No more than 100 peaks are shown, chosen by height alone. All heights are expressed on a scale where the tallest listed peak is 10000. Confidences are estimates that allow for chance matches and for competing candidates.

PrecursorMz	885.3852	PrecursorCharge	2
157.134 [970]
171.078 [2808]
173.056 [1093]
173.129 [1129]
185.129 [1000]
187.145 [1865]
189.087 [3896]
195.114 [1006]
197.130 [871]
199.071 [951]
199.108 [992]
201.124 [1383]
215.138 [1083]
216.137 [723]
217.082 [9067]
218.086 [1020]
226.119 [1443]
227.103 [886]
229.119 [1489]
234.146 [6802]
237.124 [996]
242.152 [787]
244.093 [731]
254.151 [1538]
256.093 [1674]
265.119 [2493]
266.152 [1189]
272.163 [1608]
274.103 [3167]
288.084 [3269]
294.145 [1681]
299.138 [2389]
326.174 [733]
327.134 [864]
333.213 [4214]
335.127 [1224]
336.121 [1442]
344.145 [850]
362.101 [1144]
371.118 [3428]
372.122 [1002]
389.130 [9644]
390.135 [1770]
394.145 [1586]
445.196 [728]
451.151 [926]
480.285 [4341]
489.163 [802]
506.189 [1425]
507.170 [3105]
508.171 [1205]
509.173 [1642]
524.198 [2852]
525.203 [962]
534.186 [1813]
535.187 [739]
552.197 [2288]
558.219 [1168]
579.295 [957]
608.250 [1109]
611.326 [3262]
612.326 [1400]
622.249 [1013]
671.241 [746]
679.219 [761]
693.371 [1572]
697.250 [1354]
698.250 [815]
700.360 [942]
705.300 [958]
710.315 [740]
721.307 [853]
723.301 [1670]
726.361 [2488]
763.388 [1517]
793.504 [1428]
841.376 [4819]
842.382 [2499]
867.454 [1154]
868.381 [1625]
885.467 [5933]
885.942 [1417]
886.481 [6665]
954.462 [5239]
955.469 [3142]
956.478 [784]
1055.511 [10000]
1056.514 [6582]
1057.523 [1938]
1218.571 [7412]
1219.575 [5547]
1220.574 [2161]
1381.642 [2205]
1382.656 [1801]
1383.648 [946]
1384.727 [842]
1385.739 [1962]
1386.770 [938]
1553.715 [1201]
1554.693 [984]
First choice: TDGDYYTLDDMFVSK
Confidence in the match: confident, 99%
Mods: none; Elemental formula: C78H112N16O29S; Calculated mass: 1768.7502 Da; Cleavages seen: 12 of 14; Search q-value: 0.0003; From protein: CWF19-like protein 2 (CWF19L2, Q2TBE0); Location: 629-643; Protein's organism: Homo sapiens; Neutral mass: 1768.756 Da
Peak assignments: int. DG (173.056) | int. TL-CO (187.145) | a2 (189.087) | int. TL-H2O (197.130) | b2-H2O (199.071) | int. LD-CO (201.124) | int. TL (215.138) | y2-H2O (216.137) | b2 (217.082) | b2 isotope (218.086) | int. LD (229.119) | y2 (234.146) | int. YT-CO (237.124) | b3-H2O (256.093) | int. YT (265.119) | b3 (274.103) | int. DGD (288.084) | int. YY-CO (299.138) | int. YY (327.134) | y3 (333.213) | int. GDY (336.121) | int. LDD (344.145) | int. DDM (362.101) | b4-H2O (371.118) | b4-H2O isotope (372.122) | b4 (389.130) | b4 isotope (390.135) | int. DMF (394.145) | int. TLDD (445.196) | int. DGDY (451.151) | y4 (480.285) | int. DDMF (509.173) | a5 (524.198) | a5 isotope (525.203) | b5-H2O (534.186) | b5-H2O isotope (535.187) | b5 (552.197) | y5 (611.326) | y5 isotope (612.326) | b6-H2O (697.250) | b6-H2O isotope (698.250) | y6 (726.361) | y7 (841.376) | y7 isotope (842.382) | y8 (954.462) | y8 isotope (955.469) | y8 2nd isotope (956.478) | y9 (1055.511) | y9 isotope (1056.514) | y9 2nd isotope (1057.523) | y10 (1218.571) | y10 isotope (1219.575) | y10 2nd isotope (1220.574) | y11 (1381.642) | y11 isotope (1382.656) | y11 2nd isotope (1383.648)

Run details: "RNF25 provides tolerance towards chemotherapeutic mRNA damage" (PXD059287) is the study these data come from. Origin (species): Homo sapiens. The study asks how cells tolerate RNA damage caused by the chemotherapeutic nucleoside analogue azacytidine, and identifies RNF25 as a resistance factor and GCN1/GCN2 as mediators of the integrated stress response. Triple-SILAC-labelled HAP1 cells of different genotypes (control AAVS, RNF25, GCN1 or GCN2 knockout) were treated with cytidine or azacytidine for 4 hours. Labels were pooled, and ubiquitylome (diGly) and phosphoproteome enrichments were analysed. Digestion enzyme: trypsin. Precursors were fragmented using HCD; instrument: Q Exactive Plus.